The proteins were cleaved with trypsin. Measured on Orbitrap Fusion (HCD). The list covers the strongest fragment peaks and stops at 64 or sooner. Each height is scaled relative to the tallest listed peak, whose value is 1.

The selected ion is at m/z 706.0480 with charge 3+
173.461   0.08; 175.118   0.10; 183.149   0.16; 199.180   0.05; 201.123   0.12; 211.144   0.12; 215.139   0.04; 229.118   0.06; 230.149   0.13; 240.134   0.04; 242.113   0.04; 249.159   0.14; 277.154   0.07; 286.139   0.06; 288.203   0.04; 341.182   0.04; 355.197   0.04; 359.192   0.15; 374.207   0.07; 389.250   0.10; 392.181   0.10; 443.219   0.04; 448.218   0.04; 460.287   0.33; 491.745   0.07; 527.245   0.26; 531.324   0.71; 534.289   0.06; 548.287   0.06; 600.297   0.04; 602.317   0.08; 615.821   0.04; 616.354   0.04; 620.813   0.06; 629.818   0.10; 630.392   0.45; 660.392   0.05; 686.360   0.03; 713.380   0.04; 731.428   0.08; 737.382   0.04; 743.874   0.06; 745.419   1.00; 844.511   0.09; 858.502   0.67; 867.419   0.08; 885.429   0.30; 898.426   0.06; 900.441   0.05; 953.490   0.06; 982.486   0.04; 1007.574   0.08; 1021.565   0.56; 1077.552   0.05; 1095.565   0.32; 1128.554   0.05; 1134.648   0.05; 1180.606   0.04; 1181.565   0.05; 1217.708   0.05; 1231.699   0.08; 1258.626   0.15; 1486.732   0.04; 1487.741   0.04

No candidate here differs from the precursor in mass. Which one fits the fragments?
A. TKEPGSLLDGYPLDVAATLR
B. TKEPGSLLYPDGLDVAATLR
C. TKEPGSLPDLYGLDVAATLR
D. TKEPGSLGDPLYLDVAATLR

Choose D, TKEPGSLGDPLYLDVAATLR.

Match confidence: 99%
Annotation: 175.12 y1; 183.15 internal-PL-CO; 201.12 internal-SL; 211.14 internal-PL; 215.14 internal-TL; 229.12 internal-LD; 230.15 b2; 242.11 internal-PGS; 249.16 internal-LY-CO; 277.15 internal-LY; 286.14 internal-LGD; 288.20 y2; 341.18 b3-H2O; 355.20 internal-KEP; 359.19 b3; 374.21 internal-PLY; 389.25 y3; 392.18 internal-YLD; 443.22 b9++; 460.29 y4; 491.75 b10++; 527.25 internal-PGSLGD; 531.32 y5; 548.29 b11++; 600.30 b6; 602.32 internal-PLYLD; 616.35 y11++; 620.81 b12-H2O++; 629.82 b12++; 630.39 y6; 686.36 b13++; 713.38 b7; 743.87 b14++; 745.42 y7; 858.50 y8; 867.42 b9-H2O; 885.43 b9; 982.49 b10; 1021.57 y9; 1077.55 b11-H2O; 1095.57 b11; 1134.65 y10; 1231.70 y11; 1258.63 b12; 1486.73 b14; 1487.74 b14 isotope